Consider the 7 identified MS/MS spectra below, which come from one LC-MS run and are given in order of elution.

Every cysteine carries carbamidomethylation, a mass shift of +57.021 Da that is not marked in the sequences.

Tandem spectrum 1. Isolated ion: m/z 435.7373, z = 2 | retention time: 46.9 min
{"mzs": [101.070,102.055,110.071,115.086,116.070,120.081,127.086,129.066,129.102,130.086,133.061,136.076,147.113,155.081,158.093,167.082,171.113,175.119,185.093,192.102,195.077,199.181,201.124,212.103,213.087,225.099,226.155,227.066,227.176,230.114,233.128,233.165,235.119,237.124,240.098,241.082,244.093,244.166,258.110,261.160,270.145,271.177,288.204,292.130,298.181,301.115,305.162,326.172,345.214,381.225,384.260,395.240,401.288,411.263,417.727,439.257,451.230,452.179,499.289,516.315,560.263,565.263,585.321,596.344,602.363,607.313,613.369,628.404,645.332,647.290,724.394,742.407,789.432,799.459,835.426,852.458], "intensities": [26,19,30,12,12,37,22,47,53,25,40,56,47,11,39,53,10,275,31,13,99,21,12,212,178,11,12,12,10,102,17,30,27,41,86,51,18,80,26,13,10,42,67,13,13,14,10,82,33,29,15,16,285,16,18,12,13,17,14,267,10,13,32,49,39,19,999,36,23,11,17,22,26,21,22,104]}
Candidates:
1. QEPDLIR [99%]
Ions assigned: a_1+ = 101.070, immonium E = 102.055, y_1-NH3+ = 158.093, y_1+ = 175.119, internal-PD-CO = 185.093, internal-LI-CO = 199.181, internal-PD = 213.087, internal-LI = 227.176, a_2+ = 230.114, b_2-H2O+ = 240.098, b_2-NH3+ = 241.082, b_2+ = 258.110, y_2-NH3+ = 271.177, y_2+ = 288.204, y_5-H2O++ = 298.181, internal-PDL = 326.172, y_3-NH3+ = 384.260, y_3+ = 401.288, internal-PDLI = 439.257, b_4-H2O+ = 452.179, y_4-NH3+ = 499.289, y_4+ = 516.315, b_5-H2O+ = 565.263, y_5-NH3+ = 596.344, y_5+ = 613.369, y_6-H2O+ = 724.394, y_6+ = 742.407

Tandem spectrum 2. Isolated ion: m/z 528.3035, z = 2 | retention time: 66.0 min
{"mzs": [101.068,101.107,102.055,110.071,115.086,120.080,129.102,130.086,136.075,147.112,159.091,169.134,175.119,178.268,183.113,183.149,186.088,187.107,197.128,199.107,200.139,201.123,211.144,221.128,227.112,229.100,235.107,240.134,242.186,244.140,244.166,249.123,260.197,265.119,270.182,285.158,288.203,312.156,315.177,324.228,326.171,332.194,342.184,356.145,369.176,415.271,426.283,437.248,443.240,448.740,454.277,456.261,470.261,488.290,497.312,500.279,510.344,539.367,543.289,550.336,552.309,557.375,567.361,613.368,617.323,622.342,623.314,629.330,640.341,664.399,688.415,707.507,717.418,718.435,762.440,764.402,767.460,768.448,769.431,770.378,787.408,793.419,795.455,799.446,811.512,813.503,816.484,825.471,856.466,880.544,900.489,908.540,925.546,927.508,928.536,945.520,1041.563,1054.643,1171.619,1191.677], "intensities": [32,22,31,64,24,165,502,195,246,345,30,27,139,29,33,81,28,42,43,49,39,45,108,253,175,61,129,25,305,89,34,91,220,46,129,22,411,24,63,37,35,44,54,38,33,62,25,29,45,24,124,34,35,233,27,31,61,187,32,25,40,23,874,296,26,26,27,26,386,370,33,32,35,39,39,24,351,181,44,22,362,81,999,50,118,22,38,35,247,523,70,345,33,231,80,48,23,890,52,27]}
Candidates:
1. KAGWPIDIR [90%]
Protein: aconitate hydratase (g.37025, A0A1B6G2I2)
Ions assigned: a_1+ = 101.107, immonium W = 159.091, y_1+ = 175.119, b_2-NH3+ = 183.113, b_2+ = 200.139, b_3-NH3+ = 240.134, y_2+ = 288.203, b_4+ = 443.240, y_5+ = 613.368, y_6+ = 799.446, y_7+ = 856.466, y_8+ = 927.508
Likely also present: SRPLLPMLK, 2+, precursor 527.83. Ions: y_1+ = 147.112, b_2+ = 244.140, y_2+ = 260.197, b_4+ = 454.277, y_4+ = 488.290, b_5+ = 567.361, b_7+ = 795.455, y_7+ = 811.512, b_8+ = 908.540

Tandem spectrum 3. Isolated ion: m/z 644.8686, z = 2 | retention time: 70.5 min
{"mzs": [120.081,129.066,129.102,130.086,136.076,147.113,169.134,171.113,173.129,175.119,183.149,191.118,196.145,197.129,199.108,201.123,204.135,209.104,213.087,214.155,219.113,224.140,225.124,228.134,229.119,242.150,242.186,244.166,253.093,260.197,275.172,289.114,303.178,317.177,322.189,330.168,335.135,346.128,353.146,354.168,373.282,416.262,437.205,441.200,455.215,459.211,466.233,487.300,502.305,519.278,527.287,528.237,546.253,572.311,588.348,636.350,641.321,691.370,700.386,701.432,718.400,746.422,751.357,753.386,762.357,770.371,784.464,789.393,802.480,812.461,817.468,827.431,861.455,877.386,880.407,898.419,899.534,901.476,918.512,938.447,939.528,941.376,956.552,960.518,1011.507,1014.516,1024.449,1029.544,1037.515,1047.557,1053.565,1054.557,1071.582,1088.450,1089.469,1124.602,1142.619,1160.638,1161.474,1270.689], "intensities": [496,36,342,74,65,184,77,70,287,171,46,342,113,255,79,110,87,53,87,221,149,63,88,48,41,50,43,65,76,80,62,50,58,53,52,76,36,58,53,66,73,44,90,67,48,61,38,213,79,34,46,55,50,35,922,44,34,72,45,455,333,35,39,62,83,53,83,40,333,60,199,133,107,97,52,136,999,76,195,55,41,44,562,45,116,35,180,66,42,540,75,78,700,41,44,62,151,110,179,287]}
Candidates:
1. KLSVDMINLAGK [90%]
Ions assigned: y_1-H2O+ = 129.102, y_1-NH3+ = 130.086, y_1+ = 147.113, y_2+ = 204.135, b_2+ = 242.186, y_3+ = 275.172, y_5+ = 502.305, y_11-NH3++ = 572.311, parent-NH3++ = 636.350, y_7+ = 746.422, y_8+ = 861.455, b_8+ = 901.476, y_9+ = 960.518, y_10-H2O+ = 1029.544, y_10+ = 1047.557, b_11-H2O+ = 1124.602, b_11+ = 1142.619, y_11+ = 1160.638

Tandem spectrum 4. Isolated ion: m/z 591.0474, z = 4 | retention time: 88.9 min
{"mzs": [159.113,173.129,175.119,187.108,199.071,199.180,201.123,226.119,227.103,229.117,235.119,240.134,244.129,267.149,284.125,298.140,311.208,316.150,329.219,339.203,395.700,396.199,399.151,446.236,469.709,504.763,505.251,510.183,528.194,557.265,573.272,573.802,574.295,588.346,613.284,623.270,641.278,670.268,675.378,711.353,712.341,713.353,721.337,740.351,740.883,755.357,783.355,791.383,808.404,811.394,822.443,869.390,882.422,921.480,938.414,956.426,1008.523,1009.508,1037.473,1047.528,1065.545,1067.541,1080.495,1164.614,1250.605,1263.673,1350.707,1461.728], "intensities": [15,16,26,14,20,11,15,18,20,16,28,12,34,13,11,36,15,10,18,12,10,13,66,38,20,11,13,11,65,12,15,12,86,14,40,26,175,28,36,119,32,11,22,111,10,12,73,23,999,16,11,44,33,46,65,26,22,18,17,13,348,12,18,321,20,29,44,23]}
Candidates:
1. AAPEGDELVESVVGSIPHQAAER [99%]
Ions assigned: internal-SV-CO = 159.113, internal-SI-CO = 173.129, y_1+ = 175.119, internal-SV = 187.108, internal-SI = 201.123, internal-VGS-H2O = 226.119, internal-PE = 227.103, internal-VE = 229.117, internal-PH = 235.119, b_3+ = 240.134, internal-VGS = 244.129, internal-PEG = 284.125, internal-APE = 298.140, internal-VES = 316.150, y_7-H2O++ = 395.700, y_7-NH3++ = 396.199, internal-PEGD = 399.151, y_4+ = 446.236, y_9++ = 504.763, internal-PHQAA = 505.251, internal-PEGDE = 528.194, y_5-NH3+ = 557.265, y_11-H2O++ = 573.802, y_5+ = 574.295, internal-PEGDEL = 641.278, b_7+ = 670.268, y_6+ = 711.353, a_8+ = 755.357, b_8+ = 783.355, y_7-NH3+ = 791.383, y_7+ = 808.404, b_9+ = 882.422, y_9+ = 1008.523, y_10-H2O+ = 1047.528, y_10+ = 1065.545, b_11-H2O+ = 1080.495, y_11+ = 1164.614, y_12+ = 1263.673, y_13+ = 1350.707

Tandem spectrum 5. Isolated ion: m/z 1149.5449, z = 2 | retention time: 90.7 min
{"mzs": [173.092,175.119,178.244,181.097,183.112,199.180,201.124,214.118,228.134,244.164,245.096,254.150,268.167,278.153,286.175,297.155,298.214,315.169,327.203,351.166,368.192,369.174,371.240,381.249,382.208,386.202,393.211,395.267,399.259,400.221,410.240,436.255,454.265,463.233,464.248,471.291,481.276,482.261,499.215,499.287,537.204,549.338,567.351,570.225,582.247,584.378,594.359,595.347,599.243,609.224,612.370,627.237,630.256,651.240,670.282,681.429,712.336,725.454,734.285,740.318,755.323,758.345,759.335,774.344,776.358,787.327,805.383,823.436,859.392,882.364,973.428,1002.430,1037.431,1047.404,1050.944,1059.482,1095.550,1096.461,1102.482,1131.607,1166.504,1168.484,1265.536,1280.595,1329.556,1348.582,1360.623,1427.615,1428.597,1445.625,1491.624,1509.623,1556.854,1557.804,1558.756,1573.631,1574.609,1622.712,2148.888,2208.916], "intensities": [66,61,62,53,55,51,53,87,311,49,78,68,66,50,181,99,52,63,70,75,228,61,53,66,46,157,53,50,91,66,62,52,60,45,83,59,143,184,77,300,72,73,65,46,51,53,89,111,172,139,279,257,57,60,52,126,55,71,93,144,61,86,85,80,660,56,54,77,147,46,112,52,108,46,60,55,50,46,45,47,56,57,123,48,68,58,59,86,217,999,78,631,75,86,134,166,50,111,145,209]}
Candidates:
1. INVTALLPM(+15.99)YENM(+15.99)PSENAMK [99%]
Protein: Cytosol aminopeptidase (g.14109, A0A1B6FE83)
Ions assigned: b_2+ = 228.134, internal-TAL-H2O = 268.167, y_2+ = 278.153, internal-TAL = 286.175, internal-NVT-H2O = 297.155, internal-ALL = 298.214, internal-NVT = 315.169, b_3+ = 327.203, internal-NVTA = 386.202, internal-ALLP = 395.267, internal-TALL = 399.259, b_4-H2O+ = 410.240, y_4+ = 463.233, a_5+ = 471.291, b_5-H2O+ = 481.276, b_5-NH3+ = 482.261, internal-PSENA = 499.215, b_5+ = 499.287, internal-PM(+15.99)YE = 537.204, a_6+ = 584.378, b_6-H2O+ = 594.359, b_6-NH3+ = 595.347, b_6+ = 612.370, internal-PSENAM = 630.256, internal-PM(+15.99)YEN = 651.240, b_7+ = 725.454, y_13-CH4SO++ = 755.323, y_7-H2O+ = 758.345, y_7-NH3+ = 759.335, y_7+ = 776.358, y_13++ = 787.327, y_8-CH4SO+ = 859.392, y_9+ = 1037.431, y_10-CH4SO+ = 1102.482, y_11+ = 1329.556, y_13+ = 1573.631, y_14-CH4SO+ = 1622.712

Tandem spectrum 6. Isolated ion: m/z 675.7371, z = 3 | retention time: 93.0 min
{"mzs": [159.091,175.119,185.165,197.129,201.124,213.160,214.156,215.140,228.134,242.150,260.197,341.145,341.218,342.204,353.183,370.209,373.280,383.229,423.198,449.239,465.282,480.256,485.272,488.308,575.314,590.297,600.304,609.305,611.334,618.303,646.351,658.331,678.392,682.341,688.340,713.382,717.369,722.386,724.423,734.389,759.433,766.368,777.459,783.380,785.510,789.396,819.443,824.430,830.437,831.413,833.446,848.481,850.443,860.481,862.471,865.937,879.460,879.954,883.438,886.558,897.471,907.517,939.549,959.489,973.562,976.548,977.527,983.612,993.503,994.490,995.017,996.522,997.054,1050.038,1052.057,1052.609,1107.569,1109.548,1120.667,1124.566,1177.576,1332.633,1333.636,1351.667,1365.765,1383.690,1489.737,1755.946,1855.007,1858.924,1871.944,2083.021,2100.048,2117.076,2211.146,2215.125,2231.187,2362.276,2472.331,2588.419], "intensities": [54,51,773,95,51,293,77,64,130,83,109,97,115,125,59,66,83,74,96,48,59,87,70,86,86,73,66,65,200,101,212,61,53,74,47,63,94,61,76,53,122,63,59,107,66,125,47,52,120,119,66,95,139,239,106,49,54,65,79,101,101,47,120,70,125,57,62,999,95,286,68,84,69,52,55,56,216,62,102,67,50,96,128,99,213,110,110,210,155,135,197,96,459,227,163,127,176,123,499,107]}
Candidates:
1. LVEIIKDQILTIANTNVK [90%]
Protein: Cilia- and flagella-associated protein 58 central coiled coil domain-containing protein (g.34947, A0A1B6ES40)
Ions assigned: a_2+ = 185.165, b_2+ = 213.160, b_3+ = 342.204, y_5+ = 575.314, y_6+ = 646.351, y_7+ = 759.433, y_8+ = 860.481, b_8+ = 939.549, y_9+ = 973.562
Likely also present: IVQLQQHVNYLSASHPTALIDLIK, 4+, precursor 676.13. Ions: y_2+ = 260.197, b_3+ = 341.218, y_3+ = 373.280, y_4+ = 488.308, y_7+ = 785.510, y_8+ = 886.558, y_9+ = 983.612, y_10+ = 1120.667, y_13+ = 1365.765, y_23+ = 2588.419

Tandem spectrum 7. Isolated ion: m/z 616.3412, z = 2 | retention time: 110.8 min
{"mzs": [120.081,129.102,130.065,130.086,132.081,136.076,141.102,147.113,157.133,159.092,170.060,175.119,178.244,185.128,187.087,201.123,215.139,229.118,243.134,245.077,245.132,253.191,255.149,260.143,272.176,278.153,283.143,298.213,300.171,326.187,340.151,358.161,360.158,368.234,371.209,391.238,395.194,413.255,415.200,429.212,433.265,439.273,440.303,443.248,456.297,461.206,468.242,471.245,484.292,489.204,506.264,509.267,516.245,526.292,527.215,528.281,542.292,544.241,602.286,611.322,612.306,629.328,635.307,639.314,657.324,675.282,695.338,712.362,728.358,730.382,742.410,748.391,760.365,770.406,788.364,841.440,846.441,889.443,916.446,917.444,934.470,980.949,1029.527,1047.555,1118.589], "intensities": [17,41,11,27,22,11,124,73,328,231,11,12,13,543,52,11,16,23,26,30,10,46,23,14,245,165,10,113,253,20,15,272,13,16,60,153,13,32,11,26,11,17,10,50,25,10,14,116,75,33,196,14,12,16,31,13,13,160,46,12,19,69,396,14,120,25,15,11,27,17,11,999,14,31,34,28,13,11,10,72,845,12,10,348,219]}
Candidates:
1. LALWIEDLMK [99%]
Protein: Uncharacterized protein (g.23426, A0A1B6EKV8)
Ions assigned: y_1-H2O+ = 129.102, y_1-NH3+ = 130.086, y_1+ = 147.113, a_2+ = 157.133, immonium W = 159.092, b_2+ = 185.128, internal-DL-CO = 201.123, internal-IE-CO = 215.139, internal-DL = 229.118, internal-IE = 243.134, internal-ED = 245.077, internal-LM = 245.132, y_2-H2O+ = 260.143, internal-LW-CO = 272.176, y_2+ = 278.153, b_3+ = 298.213, internal-LW = 300.171, internal-IED-H2O = 340.151, internal-IED = 358.161, internal-DLM = 360.158, internal-ALW = 371.209, y_3+ = 391.238, internal-LWI = 413.255, internal-WIE = 429.212, a_4+ = 456.297, internal-IEDL = 471.245, b_4+ = 484.292, internal-EDLM = 489.204, y_4+ = 506.264, internal-WIED = 544.241, y_5+ = 635.307, y_6-H2O+ = 730.382, y_6+ = 748.391, b_7+ = 841.440, y_7-NH3+ = 917.444, y_7+ = 934.470, y_8+ = 1047.555, y_9+ = 1118.589

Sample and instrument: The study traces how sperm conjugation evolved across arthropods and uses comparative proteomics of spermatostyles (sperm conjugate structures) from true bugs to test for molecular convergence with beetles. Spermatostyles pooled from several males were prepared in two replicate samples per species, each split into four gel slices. Sample conditions: organism: Cuerna striata; material: spermatostyles (pooled from several males); extract: SDS-PAGE gel slice, in-gel tryptic digest; fraction: gel slice 2. Cleaved with trypsin. These spectra were measured on Orbitrap Fusion Lumos.